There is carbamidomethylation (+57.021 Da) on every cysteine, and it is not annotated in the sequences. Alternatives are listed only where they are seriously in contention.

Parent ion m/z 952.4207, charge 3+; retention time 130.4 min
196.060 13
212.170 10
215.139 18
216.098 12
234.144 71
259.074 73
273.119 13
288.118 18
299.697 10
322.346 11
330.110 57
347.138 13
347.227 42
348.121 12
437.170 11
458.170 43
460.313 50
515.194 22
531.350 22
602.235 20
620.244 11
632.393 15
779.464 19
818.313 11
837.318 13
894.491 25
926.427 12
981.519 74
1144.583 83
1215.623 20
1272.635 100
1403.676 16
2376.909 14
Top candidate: EM[+15.9949]AQGSESSGTSAESQGAYSDFTALLSK, probability 0.90
Mods: oxidation on M2 | Calculated mass: 2854.2451 Da | Mass error: -1.7 ppm | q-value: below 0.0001 | Protein: WD repeat and coiled-coil-containing protein (Wdcp, Q6NV72) | Species: Mus musculus | Order taken from the database: E1-A3, Q4-Q16, S27-K28
Peak labels:
- y2+, 234.144
- y3+, 347.227
- y4+, 460.313
- y5+, 531.350
- y6+, 632.393
- y7+, 779.464
- y8+, 894.491
- y9+, 981.519
- y10+, 1144.583
- y11+, 1215.623
- y12+, 1272.635
- b3+, 348.121
- b2-H2O+, 259.074
- b3-H2O+, 330.110
- b4-H2O+, 458.170
- b5-H2O+, 515.194
- SQ internal, 216.098
- QGS internal, 273.119
- SAE internal, 288.118
- M[+15.9949]AQ internal, 347.138

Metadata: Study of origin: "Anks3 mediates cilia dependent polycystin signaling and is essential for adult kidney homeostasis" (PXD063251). The sample was taken from Mus musculus. Sample details: strain: Pkd1 flox/flox; Pax8rtTA; TetOCre; material: primary kidney cell culture; extract: anti-Anks3 immunoprecipitate, 75 kDa gel band. Enzyme: trypsin. The measurements were made on Q Exactive Plus.